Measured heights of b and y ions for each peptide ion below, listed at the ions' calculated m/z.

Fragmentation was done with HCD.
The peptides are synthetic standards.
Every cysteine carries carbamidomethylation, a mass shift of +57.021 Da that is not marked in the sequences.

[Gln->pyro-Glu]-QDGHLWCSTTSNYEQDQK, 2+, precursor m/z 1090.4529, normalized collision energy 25
147.113 : 130 <y1>
275.171 : 799 <y2>
390.198 : 280 <y3>
421.147 : 729 <b4>
518.257 : 300 <y4>
534.231 : 999 <b5>
647.299 : 260 <y5>
720.310 : 649 <b6>
810.363 : 270 <y6>
880.341 : 440 <b7>
924.406 : 160 <y7>
977.423 : 350 <y16^2+>
1011.438 : 310 <y8>
1068.420 : 240 <b9>
1213.533 : 240 <y10>
1300.565 : 569 <y11>
1460.596 : 789 <y12>
1646.675 : 609 <y13>
1662.649 : 230 <b14>
1905.734 : 240 <b16>

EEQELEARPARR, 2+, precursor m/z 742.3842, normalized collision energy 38
175.119 : 999 <y1>
259.092 : 40 <b2>
363.728 : 160 <y6^2+>
484.791 : 70 <y8^2+>
499.310 : 70 <y4>
516.194 : 60 <b4>
613.342 : 120 <y10^2+>
629.278 : 50 <b5>
655.328 : 170 <b11^2+>
677.863 : 80 <y11^2+>
985.458 : 100 <b8>
1309.650 : 180 <b11>

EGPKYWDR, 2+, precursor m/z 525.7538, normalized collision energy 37
175.119 : 509 <y1>
187.071 : 30 <b2>
290.146 : 100 <y2>
384.195 : 70 <y5^2+>
432.722 : 180 <y6^2+>
461.233 : 260 <y7^2+>
476.225 : 500 <y3>
575.282 : 20 <b5>
639.289 : 999 <y4>
767.383 : 280 <y5>
864.436 : 60 <y6>
876.389 : 10 <b7>
921.458 : 20 <y7>